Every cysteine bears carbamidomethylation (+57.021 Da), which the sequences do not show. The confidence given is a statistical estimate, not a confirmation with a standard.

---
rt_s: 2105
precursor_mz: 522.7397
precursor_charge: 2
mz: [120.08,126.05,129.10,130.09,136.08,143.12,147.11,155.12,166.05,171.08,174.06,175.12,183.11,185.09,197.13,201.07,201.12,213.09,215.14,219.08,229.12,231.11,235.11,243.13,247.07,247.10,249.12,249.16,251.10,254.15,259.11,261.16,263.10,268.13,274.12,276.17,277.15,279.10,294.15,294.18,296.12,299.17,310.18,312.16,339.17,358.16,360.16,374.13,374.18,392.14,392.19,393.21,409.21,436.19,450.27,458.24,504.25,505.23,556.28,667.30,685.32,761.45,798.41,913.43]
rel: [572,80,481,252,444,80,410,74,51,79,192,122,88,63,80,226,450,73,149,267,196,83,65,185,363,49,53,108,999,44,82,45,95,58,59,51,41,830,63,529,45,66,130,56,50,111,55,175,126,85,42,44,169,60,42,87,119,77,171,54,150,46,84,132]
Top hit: MDIEFDFK
Confidence: very high
Mods: none
Formula: C48H69N9O15S
Precursor error: +1.4 ppm
Bonds covered: 7 of 7
Stretches of unproven order: none
Matched peaks:
* 120.08 = Imm-F
* 294.18 = y2
* 129.10 = y1-H2O
* 147.11 = y1
* 247.07 = b2
* 219.08 = a2
* 130.09 = y1-NH3
* 556.28 = y4
* 409.21 = y3
* 685.32 = y5
* 913.43 = y7
* 358.16 = int DIE
* 392.14 = int EFD
* 798.41 = y6
* 505.23 = int DIEF
* 360.16 = b3
* 667.30 = y5-H2O
* 276.17 = y2-H2O
* 392.19 = y3-NH3
* 277.15 = y2-NH3

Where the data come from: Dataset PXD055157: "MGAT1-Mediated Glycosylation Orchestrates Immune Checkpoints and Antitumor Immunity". The biological material was derived from Homo sapiens. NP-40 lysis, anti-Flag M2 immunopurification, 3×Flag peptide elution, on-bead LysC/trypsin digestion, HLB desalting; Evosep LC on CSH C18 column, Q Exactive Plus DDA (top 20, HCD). Sample details: strain: MDA-MB-468; material: cell lysate; extract: anti-Flag immunopurification, on-bead digest. The protein sample was treated with trypsin for digestion. MS instrument: Q Exactive Plus | fragmentation: HCD.